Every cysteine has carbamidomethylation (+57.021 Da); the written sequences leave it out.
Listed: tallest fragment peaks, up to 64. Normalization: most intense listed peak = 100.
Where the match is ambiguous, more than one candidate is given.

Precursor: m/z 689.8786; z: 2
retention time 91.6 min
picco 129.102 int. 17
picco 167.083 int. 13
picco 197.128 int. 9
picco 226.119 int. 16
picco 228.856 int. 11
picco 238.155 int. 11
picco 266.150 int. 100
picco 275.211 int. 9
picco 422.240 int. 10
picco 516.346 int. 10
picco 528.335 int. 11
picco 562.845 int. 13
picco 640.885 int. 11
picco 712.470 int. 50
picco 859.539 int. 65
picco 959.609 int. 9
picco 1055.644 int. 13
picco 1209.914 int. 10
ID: VGS(+79.97)PVFPVIQKK
Confidence in the match: 99%
Modified residues: phosphorylation on S3; Elemental formula: C62H104N15O18P; Mass error: +0.4 ppm; Share of listed intensity explained: 60%; Bonds covered: 5 of 11; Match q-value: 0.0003; Taxon: Caenorhabditis elegans
Annotated peaks: 275.211 = y2 | 516.346 = y4 | 712.470 = y6 | 859.539 = y7 | 1055.644 = y9 | 528.335 = y9(2+) | 562.845 = y10-98(2+) | 226.119 = b3-98 | 422.240 = b5-98 | 129.102 = a2 | 640.885 = precursor-98(2+) | 197.128 = internal PV

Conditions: The biological source of the sample is Caenorhabditis elegans. The digest was prepared with trypsin. Mass spectrometer: Q Exactive HF. Fragmentation method: HCD.